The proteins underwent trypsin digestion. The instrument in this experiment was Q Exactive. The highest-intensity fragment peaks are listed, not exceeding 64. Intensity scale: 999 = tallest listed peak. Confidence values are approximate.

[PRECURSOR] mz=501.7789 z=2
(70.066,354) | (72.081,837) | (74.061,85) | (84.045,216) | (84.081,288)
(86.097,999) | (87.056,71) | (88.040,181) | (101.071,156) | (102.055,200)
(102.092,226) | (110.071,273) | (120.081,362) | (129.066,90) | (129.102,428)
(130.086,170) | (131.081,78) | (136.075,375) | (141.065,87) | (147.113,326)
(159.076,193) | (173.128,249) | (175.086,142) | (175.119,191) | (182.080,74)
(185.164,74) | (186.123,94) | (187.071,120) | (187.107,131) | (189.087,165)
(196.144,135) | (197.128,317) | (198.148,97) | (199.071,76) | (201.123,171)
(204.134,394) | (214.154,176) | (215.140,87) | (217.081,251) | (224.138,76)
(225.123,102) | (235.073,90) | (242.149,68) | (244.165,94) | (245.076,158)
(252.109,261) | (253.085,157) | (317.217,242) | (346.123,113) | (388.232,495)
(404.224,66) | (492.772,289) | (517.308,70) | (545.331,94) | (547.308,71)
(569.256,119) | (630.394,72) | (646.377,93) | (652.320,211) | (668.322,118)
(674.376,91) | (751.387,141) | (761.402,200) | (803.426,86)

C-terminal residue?
K, lysine.

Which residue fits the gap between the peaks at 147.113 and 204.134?
Gap: 57.021 | Match: glycine (G) | Residue mass: 57.021

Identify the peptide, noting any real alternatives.
1. QLSEEVLGK - 0.99

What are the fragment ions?
147.113 = y1, 204.134 = y2, 317.217 = y3, 545.331 = y5, 674.376 = y6, 761.402 = y7, 242.149 = b2, 129.102 = y1-H2O, 130.086 = y1-NH3, 186.123 = y2-H2O, 187.107 = y2-NH3, 224.138 = b2-H2O, 225.123 = b2-NH3, 569.256 = b5-H2O, 668.322 = b6-H2O, 101.071 = a1, 214.154 = a2, 492.772 = precursor-H2O^2, 346.123 = int SEE, 72.081 = imm V, 84.045 = imm E-H2O, 84.081 = imm K-NH3, 86.097 = imm L/I, 102.055 = imm E

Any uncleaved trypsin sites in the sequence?
Zero missed sites.

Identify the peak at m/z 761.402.
m/z 761.402: y7, the last 7 residues (SEEVLGK), charge 1+.

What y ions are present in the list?
y1, y2, y3, y5, y6 and y7.